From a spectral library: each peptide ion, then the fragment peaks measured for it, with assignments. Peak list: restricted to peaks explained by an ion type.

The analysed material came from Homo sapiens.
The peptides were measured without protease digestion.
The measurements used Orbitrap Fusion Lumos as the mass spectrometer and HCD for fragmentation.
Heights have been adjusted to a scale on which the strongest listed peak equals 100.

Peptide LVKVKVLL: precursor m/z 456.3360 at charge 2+
132.102	20	y(1)+
185.165	100	a(2)+
213.160	30	b(2)+
245.185	13	y(2)+
341.255	11	b(3)+
341.747	13	y(6)-NH3++
350.261	33	y(6)++
399.793	13	y(7)++
440.324	19	b(4)+
472.350	19	y(4)+
550.407	16	b(5)-H2O+
568.419	30	b(5)+
571.418	25	y(5)+
667.488	27	b(6)+
699.514	97	y(6)+
780.573	11	b(7)+
798.583	17	y(7)+
P(correct): 0.99

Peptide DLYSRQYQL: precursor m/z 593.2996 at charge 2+
132.102	10	y(1)+
136.076	90	imm Y
201.123	100	a(2)+
223.108	7	int YS-CO
229.118	26	b(2)+
242.150	17	y(2)-H2O+
243.134	36	y(2)-NH3+
251.103	7	int YS
260.160	7	y(2)+
470.730	5	y(7)-NH3++
535.264	6	int YSRQ
635.319	13	b(5)+
690.357	6	y(5)-NH3+
707.384	13	y(5)+
763.375	21	b(6)+
777.387	20	y(6)-NH3+
794.417	39	y(6)+
898.437	14	a(7)+
926.435	35	b(7)+
940.451	23	y(7)-NH3+
957.479	67	y(7)+
1026.501	6	a(8)+
1054.501	19	b(8)+
P(correct): 0.99

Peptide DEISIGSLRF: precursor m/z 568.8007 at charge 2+
120.081	3	imm F
166.086	7	y(1)+
173.128	3	int IS-CO
201.123	6	int IS
217.082	25	a(2)+
245.077	61	b(2)+
305.161	1	y(2)-NH3+
322.187	2	y(2)+
330.165	2	a(3)+
340.150	2	b(3)-H2O+
346.707	2	y(6)++
358.160	10	b(3)+
414.246	2	int GSLR
427.182	21	b(4)-H2O+
435.273	2	y(3)+
445.193	7	b(4)+
522.303	8	y(4)+
540.266	2	b(5)-H2O+
561.314	1	y(5)-H2O+
562.303	1	y(5)-NH3+
579.325	67	y(5)+
692.409	29	y(6)+
761.431	3	y(7)-H2O+
779.441	100	y(7)+
874.513	1	y(8)-H2O+
892.525	25	y(8)+
P(correct): 0.99